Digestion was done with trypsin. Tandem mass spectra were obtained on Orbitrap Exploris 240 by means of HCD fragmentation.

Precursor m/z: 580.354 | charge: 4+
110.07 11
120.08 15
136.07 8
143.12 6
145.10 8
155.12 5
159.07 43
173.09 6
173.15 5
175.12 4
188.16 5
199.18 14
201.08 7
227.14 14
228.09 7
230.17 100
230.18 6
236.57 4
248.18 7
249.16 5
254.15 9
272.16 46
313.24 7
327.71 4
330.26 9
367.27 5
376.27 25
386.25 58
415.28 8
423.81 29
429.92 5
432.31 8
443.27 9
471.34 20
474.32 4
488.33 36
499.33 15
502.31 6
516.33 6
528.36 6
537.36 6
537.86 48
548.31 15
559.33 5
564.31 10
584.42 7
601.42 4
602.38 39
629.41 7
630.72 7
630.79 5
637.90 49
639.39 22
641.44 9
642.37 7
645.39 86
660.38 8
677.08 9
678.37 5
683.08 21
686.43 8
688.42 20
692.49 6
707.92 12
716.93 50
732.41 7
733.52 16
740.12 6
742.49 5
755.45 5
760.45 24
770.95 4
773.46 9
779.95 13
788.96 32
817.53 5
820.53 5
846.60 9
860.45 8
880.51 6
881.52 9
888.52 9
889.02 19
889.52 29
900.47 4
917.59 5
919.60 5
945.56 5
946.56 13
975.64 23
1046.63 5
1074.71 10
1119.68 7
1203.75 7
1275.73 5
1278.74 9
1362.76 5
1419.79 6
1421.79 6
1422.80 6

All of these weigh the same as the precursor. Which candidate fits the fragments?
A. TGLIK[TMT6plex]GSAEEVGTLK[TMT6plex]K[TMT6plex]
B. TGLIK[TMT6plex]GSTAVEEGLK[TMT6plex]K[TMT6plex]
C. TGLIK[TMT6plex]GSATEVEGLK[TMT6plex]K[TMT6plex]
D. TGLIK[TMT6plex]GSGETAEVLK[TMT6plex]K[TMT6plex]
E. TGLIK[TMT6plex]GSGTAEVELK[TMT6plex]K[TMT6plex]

E fits best. b and y ions matched in the spectrum: 13 for A, 13 for B, 13 for C, 16 for D and 21 for E.

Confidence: confident, 99%
What each peak is:
  376.27 y1
  733.52 y2
  367.27 y2^2+
  846.60 y3
  423.81 y3^2+
  975.64 y4
  488.33 y4^2+
  1074.71 y5
  537.86 y5^2+
  1203.75 y6
  602.38 y6^2+
  637.90 y7^2+
  688.42 y8^2+
  716.93 y9^2+
  760.45 y10^2+
  788.96 y11^2+
  645.39 y12^3+
  683.08 y13^3+
  159.07 b2
  272.16 b3
  742.49 b5
  707.92 y9-H2O^2+
  779.95 y11-H2O^2+
  254.15 b3-H2O
  145.10 TA-CO internal
  173.09 TA internal
  201.08 AE internal
  415.28 K[TMT6plex]G internal
  471.34 IK[TMT6plex] internal
  502.31 K[TMT6plex]GS internal
  528.36 IK[TMT6plex]G internal
  559.33 K[TMT6plex]GSG internal
  584.42 LIK[TMT6plex] internal
  641.44 GLIK[TMT6plex] internal
  230.17 whole tag